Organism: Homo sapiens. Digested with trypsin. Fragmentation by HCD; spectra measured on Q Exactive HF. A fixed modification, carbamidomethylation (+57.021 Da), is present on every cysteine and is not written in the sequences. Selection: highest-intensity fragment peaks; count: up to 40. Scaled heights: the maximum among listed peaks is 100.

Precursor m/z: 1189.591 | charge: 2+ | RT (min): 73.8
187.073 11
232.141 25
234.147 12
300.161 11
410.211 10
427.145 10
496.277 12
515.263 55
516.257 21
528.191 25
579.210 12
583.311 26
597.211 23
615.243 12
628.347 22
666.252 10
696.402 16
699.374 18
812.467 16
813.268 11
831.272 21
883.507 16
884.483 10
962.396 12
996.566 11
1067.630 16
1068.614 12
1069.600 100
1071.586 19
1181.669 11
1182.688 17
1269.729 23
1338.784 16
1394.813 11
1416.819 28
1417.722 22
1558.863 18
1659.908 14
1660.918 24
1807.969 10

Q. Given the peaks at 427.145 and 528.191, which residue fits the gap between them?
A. The interval measures 101.046 and matches threonine (T), residue mass 101.048.

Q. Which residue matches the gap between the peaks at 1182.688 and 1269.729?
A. The match is serine (S): gap 87.041, residue mass 87.032.

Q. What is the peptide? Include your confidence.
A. [Gln->pyro-Glu]-QEGETSSM[Oxidation]IFSIPYIISYVSK (firm)

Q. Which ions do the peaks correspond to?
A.
y2+ 234.147
b4+ 427.145
y4+ 496.277
b5+ 528.191
y5+ 583.311
b6-H2O+ 597.211
b6+ 615.243
y6+ 696.402
b8-H2O+ 831.272
b9+ 962.396
y9+ 1069.600
y10+ 1182.688
y11+ 1269.729
y14-NH3+ 1659.908
y14-NH3+ 13C 1660.918

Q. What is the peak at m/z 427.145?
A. The ion b4+ gives the peak at m/z 427.145; it corresponds to the first 4 residues (QEGE), charge 1+.

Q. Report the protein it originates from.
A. Oxaloacetate tautomerase FAHD1, mitochondrial (FAHD1, Q6P587), residues 155 to 175.